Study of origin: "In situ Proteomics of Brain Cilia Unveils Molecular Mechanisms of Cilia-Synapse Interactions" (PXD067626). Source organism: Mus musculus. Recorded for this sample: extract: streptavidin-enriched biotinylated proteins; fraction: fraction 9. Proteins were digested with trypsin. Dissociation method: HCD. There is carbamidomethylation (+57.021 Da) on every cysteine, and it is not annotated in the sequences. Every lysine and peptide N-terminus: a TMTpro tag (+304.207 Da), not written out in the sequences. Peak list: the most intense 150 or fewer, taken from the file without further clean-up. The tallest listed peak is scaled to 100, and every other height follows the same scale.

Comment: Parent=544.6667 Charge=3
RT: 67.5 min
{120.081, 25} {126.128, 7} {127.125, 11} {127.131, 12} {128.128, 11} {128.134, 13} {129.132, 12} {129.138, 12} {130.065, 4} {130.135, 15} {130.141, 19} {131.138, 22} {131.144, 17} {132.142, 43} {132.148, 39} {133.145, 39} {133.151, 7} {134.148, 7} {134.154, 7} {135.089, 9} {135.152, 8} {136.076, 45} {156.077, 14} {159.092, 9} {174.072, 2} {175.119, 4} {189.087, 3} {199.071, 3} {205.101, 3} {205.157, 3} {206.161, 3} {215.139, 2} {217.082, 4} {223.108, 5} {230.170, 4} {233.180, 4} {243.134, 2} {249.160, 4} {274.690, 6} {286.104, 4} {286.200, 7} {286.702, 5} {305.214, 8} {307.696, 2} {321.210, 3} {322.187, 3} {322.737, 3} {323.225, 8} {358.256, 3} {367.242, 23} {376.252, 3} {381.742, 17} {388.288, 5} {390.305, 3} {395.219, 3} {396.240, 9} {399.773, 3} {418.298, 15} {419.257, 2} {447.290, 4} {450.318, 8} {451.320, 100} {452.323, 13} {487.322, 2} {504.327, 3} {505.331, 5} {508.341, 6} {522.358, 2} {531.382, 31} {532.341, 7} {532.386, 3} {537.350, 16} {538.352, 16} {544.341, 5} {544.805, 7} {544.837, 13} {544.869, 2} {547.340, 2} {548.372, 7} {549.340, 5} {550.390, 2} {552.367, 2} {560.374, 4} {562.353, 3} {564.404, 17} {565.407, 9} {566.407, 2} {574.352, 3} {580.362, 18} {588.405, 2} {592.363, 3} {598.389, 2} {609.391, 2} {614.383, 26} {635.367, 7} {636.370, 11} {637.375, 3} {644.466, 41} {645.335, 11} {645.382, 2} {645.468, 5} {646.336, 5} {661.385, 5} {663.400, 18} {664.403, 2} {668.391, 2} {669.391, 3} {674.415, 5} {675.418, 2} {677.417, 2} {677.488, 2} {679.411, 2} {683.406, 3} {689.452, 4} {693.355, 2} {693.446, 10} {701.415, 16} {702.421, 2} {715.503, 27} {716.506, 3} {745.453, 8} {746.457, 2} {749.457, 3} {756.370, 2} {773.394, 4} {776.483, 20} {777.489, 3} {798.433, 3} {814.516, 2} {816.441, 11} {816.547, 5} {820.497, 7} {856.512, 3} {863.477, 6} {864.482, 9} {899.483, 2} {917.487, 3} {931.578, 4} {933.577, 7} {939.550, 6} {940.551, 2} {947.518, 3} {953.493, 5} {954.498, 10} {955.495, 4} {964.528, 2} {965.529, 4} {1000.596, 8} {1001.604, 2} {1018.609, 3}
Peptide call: ILLATDSYK
Confidence in the match: 99%
Molecular formula: C63[13C]14H128N12[15N]4O21
Calculated monoisotopic mass: 1630.9791 Da
Mass error: -0.5 ppm
Matched intensity: 54%
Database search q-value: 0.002
Protein: Nicotinamide phosphoribosyltransferase (Nampt, Q99KQ4)
Residues: 11-19
Residues whose order the peaks leave open: none
Identified fragments: y1 = 451.32; y2 = 614.38; y2++ = 307.70; y3 = 701.42; y4 = 816.44; y5 = 917.49; b1 = 418.30; b2 = 531.38; b3 = 644.47; b4 = 715.50; b5 = 816.55; b6 = 931.58; b7 = 1018.61; y3-H2O = 683.41; y4-H2O = 798.43; y5-H2O = 899.48; b7-H2O = 1000.60; a1 = 390.31; int(TD-CO) = 189.09; int(TD-H2O) = 199.07; int(TD) = 217.08; imm(Y) = 136.08; whole tag = 305.21; tag reporter = 126.13; tag reporter = 127.13; tag reporter = 127.13; tag reporter = 128.13; tag reporter = 128.13; tag reporter = 129.13; tag reporter = 129.14; tag reporter = 130.14; tag reporter = 130.14; tag reporter = 131.14; tag reporter = 131.14; tag reporter = 132.14; tag reporter = 132.15; tag reporter = 133.15; tag reporter = 133.15; tag reporter = 134.15; tag reporter = 134.15; tag reporter = 135.15; y1 iso1 = 452.32; b2 iso1 = 532.39; b3 iso1 = 645.47; y3 iso1 = 702.42; b4 iso1 = 716.51; b7-H2O iso1 = 1001.60